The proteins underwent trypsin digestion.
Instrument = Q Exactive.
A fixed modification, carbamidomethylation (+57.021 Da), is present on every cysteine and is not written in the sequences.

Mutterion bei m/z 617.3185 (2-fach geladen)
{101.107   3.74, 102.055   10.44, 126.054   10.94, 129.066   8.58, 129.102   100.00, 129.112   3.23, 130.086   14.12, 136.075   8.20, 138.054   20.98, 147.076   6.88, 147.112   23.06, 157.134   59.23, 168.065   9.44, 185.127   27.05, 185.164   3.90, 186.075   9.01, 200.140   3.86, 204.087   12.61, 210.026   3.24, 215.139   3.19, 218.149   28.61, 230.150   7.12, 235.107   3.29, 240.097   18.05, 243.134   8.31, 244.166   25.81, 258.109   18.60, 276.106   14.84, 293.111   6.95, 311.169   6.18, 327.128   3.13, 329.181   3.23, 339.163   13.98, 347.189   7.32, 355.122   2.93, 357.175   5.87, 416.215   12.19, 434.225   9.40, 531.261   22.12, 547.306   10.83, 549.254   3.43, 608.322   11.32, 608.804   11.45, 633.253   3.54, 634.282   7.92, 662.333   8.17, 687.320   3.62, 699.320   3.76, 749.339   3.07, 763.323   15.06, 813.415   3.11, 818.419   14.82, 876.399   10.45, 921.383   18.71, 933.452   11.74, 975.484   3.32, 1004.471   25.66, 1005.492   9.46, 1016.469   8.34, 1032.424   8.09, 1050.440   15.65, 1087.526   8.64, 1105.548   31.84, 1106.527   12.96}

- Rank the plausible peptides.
  KTADGVDLSEAK [99%]

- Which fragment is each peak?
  {"a1": 101.107, "imm. E": 102.055, "y1-H2O": 129.102, "y1-NH3": 130.086, "y1": 147.112, "y2-H2O": 200.140, "y2": 218.149, "b2": 230.150, "y3-H2O": 329.181, "y3": 347.189, "b4": 416.215, "y4": 434.225, "y5": 547.306, "parent-H2O^2": 608.322, "parent-NH3^2": 608.804, "y6": 662.333, "b7": 687.320, "y8": 818.419, "y9": 933.452, "y10": 1004.471, "b11": 1087.526, "y11": 1105.548}